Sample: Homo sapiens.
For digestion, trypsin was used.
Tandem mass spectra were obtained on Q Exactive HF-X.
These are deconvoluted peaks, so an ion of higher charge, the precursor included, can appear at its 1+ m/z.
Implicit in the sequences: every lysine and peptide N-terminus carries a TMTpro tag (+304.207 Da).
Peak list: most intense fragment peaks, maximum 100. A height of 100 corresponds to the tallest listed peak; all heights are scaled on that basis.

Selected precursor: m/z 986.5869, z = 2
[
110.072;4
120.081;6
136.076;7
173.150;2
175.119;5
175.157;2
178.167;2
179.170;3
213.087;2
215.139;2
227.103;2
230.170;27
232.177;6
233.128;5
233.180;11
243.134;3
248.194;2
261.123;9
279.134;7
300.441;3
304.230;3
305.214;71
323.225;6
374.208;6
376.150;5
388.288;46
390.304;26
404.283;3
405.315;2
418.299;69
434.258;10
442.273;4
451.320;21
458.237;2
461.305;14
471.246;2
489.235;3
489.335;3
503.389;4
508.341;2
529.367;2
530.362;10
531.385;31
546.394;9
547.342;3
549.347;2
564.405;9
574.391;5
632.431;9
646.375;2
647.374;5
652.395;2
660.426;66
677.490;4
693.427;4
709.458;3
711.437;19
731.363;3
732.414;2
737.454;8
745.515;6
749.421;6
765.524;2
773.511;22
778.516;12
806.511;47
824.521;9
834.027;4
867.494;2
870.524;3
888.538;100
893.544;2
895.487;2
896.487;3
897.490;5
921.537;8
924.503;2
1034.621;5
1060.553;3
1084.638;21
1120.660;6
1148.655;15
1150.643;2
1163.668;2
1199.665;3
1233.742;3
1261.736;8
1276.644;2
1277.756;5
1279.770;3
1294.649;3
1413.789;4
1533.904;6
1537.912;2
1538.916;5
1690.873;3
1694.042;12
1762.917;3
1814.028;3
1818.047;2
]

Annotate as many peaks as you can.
{"279.134": "y2+", "711.437": "y3+", "824.521": "y4+", "1084.638": "y6+", "1199.665": "y7+", "418.299": "b1+", "531.385": "b2+", "660.426": "b3+", "773.511": "b4+", "888.538": "b5+", "1148.655": "b7+", "1261.736": "b8+", "1694.042": "b9+", "261.123": "y2-H2O+", "693.427": "y3-H2O+", "806.511": "y4-H2O+", "870.524": "b5-H2O+", "390.304": "a1+", "503.389": "a2+", "632.431": "a3+", "745.515": "a4+", "1120.660": "a7+", "1233.742": "a8+", "213.087": "internal DP", "215.139": "internal LE-CO", "243.134": "internal LE", "374.208": "internal PYL", "376.150": "internal DPY", "471.246": "internal LEID", "489.235": "internal IDPY", "530.362": "internal KP", "546.394": "internal LK", "709.458": "internal YLK", "136.076": "immonium Y", "305.214": "tag ion"}

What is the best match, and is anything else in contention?
LLEIDPYLKPY
Certainty: 99%

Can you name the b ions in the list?
b1, b2, b3, b4, b5, b7, b8 and b9.

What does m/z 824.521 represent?
m/z 824.521 represents y4+, namely the last 4 residues (LKPY), charge 1+.